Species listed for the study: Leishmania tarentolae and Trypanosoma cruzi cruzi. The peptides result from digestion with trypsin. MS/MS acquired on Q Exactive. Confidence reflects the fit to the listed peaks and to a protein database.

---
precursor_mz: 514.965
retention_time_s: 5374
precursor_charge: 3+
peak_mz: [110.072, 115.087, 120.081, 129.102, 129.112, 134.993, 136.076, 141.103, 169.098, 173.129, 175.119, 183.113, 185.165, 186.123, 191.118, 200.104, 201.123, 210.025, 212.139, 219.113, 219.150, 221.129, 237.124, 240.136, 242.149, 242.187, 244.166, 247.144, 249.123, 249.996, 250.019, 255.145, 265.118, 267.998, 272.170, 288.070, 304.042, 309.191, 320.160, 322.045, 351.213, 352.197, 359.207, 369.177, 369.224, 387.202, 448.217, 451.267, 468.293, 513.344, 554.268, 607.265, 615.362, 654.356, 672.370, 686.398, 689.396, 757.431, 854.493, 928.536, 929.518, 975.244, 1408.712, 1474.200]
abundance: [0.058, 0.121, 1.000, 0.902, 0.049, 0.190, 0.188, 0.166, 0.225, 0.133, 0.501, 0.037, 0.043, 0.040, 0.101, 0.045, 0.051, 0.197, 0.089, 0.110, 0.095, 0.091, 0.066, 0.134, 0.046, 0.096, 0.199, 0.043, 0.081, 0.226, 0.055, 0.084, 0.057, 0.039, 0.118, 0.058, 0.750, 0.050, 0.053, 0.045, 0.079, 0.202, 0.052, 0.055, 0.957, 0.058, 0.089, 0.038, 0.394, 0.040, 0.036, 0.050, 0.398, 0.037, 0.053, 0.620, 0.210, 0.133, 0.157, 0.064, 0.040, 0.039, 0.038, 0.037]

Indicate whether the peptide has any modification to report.
No modifications to list.

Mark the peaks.
* 120.081 = F immonium
* 369.224 = y3
* 686.398 = y6
* 175.119 = y1
* 615.362 = y5
* 468.293 = y4
* 169.098 = PA internal
* 689.396 = b6
* 352.197 = y3-NH3
* 141.103 = PA-CO internal
* 854.493 = y8
* 240.136 = PAA internal
* 757.431 = y7
* 272.170 = y2
* 219.113 = FA internal
* 191.118 = FA-CO internal
* 242.187 = b2
* 219.150 = FV-CO internal
* 221.129 = TF-CO internal
* 448.217 = TFAQ internal
* 255.145 = y2-NH3
* 249.123 = TF internal
* 351.213 = y3-H2O
* 928.536 = b9
* 387.202 = PAAF internal
* 672.370 = b6-NH3
* 320.160 = TFA internal
* 129.112 = R immonium
* 200.104 = AQ internal
* 247.144 = FV internal
* 451.267 = y4-NH3

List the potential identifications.
IKTFAQPAAFVPPR
Confidence: confident

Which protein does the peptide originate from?
Uncharacterized protein (LtaPh_0508800, A0A640K953, Leishmania tarentolae), residues 51 to 64.

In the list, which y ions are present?
y1, y2, y3, y4, y5, y6, y7 and y8.

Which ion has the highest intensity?
For m/z 120.081, the assignment is F immonium: the immonium ion of phenylalanine.

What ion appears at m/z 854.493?
m/z 854.493 represents y8, namely the last 8 residues (PAAFVPPR), charge 1+.